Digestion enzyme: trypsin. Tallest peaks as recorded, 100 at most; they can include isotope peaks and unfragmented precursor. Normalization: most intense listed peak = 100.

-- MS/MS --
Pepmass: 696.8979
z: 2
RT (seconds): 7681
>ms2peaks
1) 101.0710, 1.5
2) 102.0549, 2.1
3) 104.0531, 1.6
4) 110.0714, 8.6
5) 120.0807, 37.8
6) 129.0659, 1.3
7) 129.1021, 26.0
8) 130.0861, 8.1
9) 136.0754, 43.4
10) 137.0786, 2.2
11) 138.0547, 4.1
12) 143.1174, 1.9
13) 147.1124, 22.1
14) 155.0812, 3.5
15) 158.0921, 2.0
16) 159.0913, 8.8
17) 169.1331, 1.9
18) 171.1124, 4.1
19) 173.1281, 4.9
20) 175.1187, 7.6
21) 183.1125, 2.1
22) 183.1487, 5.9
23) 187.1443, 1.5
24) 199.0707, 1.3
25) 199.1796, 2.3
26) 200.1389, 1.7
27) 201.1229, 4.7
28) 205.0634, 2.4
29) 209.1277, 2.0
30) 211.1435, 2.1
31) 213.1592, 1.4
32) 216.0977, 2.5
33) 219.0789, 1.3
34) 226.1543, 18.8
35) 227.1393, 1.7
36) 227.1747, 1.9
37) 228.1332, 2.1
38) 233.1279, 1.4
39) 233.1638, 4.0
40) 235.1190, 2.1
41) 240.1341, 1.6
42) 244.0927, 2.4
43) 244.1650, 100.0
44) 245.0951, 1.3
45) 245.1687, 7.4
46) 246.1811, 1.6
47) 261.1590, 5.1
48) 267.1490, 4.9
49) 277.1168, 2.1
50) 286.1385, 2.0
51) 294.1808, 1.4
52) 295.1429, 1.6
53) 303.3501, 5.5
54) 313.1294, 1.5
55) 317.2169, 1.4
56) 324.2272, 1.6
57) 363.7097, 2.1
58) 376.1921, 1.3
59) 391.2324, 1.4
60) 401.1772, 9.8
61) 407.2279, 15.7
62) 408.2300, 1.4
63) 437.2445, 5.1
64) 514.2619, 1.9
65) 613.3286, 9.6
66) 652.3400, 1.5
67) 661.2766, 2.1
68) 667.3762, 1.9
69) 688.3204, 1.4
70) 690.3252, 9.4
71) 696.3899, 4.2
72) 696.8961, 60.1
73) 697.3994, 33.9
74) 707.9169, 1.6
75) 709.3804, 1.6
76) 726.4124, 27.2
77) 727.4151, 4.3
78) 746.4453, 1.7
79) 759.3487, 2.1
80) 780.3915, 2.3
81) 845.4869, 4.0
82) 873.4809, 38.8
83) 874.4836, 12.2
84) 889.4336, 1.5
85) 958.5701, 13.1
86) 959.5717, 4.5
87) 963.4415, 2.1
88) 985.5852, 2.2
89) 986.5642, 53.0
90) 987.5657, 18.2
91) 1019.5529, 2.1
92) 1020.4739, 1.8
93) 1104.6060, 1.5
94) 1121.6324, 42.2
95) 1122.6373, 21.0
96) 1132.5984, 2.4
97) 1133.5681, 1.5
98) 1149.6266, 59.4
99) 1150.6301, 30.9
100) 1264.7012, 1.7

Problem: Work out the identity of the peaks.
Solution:
  147.11 y1
  244.17 y2
  407.23 y3
  667.38 y5
  401.18 b3
  514.26 b4
  613.33 b5
  726.41 b6
  363.71 b6²⁺
  873.48 b7
  437.24 b7²⁺
  986.56 b8
  1149.63 b9
  129.10 y1-H2O
  130.09 y1-NH3
  226.15 y2-H2O
  227.14 y2-NH3
  709.38 b6-NH3
  1132.60 b9-NH3
  845.49 a7
  958.57 a8
  1121.63 a9
  696.90 precursor²⁺
  213.16 IV internal
  233.16 IF-CO internal
  261.16 IF internal
  102.05 imm. E
  120.08 imm. F
  136.08 imm. Y
  137.08 imm. Y isotope
  245.17 y2 isotope
  408.23 y3 isotope
  697.40 precursor²⁺ isotope
  727.42 b6 isotope
  874.48 b7 isotope
  959.57 a8 isotope
  987.57 b8 isotope
  1122.64 a9 isotope
  1150.63 b9 isotope

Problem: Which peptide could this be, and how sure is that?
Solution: REDIVIFLYPK [confident]

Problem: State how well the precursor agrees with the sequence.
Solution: The theoretical value, m/z 696.8979, yields a relative error of 0.0 ppm.

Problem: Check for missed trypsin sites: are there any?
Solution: 1, namely after R1.

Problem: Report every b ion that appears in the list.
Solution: b3, b4, b5, b6, b7, b8 and b9.